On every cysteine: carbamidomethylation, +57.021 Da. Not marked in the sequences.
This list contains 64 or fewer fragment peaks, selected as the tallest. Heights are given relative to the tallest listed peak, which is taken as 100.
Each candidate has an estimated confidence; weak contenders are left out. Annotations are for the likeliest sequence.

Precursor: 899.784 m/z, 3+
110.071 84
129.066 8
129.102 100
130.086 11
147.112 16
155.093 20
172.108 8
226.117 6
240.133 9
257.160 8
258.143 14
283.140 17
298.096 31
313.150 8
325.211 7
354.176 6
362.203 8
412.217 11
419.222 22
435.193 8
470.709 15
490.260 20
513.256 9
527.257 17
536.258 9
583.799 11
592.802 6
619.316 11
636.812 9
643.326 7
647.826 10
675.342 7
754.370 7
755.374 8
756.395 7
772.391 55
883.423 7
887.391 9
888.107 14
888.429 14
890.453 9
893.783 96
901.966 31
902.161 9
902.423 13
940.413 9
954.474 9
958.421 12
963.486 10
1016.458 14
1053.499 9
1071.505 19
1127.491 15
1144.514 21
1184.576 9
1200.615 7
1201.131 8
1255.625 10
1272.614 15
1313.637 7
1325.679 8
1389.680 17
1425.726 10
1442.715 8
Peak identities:
583.799: y10-H2O^2
592.802: y10^2
619.316: y11-H2O^2
647.826: y12-H2O^2
893.783: prec-H2O^3
1255.625: y11
1442.715: b14
Putative peptide: [+43.0058]-EGGSLAAKQCLLNGAPELAADWLNR
Match confidence: outside chance, 20%
Lower-ranked matches: GPPGPPGTPGSQGLAGERGTVGPSGEPGVK [outside chance, 15%]

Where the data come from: The sample was obtained from Homo sapiens. Cleaved with trypsin. The measurements used Q Exactive as the mass spectrometer and HCD for fragmentation.